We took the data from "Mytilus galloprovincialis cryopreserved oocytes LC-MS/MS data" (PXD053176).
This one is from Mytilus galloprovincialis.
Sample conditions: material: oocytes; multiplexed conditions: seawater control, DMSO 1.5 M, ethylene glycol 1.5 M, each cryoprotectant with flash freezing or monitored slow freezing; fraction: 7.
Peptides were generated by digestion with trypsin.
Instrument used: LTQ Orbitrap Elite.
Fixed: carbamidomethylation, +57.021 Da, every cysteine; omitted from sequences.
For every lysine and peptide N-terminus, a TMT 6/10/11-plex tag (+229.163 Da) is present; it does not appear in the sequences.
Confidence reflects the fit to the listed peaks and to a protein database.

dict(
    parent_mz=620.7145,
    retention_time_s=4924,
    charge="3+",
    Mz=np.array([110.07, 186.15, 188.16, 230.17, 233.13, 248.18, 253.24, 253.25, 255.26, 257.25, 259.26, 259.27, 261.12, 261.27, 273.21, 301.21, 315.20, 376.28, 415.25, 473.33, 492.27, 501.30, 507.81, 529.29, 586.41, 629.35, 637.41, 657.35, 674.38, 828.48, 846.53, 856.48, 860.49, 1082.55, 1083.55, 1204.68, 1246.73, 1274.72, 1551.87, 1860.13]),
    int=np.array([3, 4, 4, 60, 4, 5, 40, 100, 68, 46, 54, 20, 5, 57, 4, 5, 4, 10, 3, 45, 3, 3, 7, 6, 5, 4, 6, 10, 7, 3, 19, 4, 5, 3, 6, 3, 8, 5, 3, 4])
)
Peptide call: ANNQKPYLPK
Match probability: 99%
Close rivals: -
PTMs: only the fixed ones | Precursor error: -1.1 ppm | Order taken from the database: P6-Y7
Fragment ions:
ion	m/z
cleaved tag	230.17
a_1	273.21
b_1	301.21
y_1	376.28
b_2	415.25
y_2	473.33
a_3	501.30
b_5^2	507.81
b_3	529.29
y_3	586.41
b_7-17^2	629.35
b_4	657.35
y_5	846.53
a_7	1246.73
b_7	1274.72
prec	1860.13